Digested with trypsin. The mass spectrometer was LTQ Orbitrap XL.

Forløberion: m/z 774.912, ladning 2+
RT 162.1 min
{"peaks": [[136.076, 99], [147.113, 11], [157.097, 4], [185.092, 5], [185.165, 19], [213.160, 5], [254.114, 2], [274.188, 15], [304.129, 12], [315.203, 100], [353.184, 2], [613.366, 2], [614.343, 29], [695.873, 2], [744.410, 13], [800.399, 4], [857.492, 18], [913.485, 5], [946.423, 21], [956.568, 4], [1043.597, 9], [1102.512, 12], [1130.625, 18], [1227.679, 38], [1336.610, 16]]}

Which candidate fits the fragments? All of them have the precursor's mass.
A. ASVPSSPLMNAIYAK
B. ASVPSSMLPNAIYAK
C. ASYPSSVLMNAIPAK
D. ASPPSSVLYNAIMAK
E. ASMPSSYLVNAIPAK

Result: C, ASYPSSVLMNAIPAK. Matched fragment ions of the b and y series: 2 for A, 2 for B, 11 for C, 3 for D and 4 for E.

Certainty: very likely, 90%
Ions assigned: immonium Y (136.076); y1 (147.113); internal PS-28 (157.097); internal PS (185.092); internal VL-28 (185.165); internal VL (213.160); b3-18 (304.129); y3 (315.203); y6 (613.366); y12(2+) (614.343); y13(2+) (695.873); y7 (744.410); y8 (857.492); y9 (956.568); y10 (1043.597); y11 (1130.625); y12 (1227.679)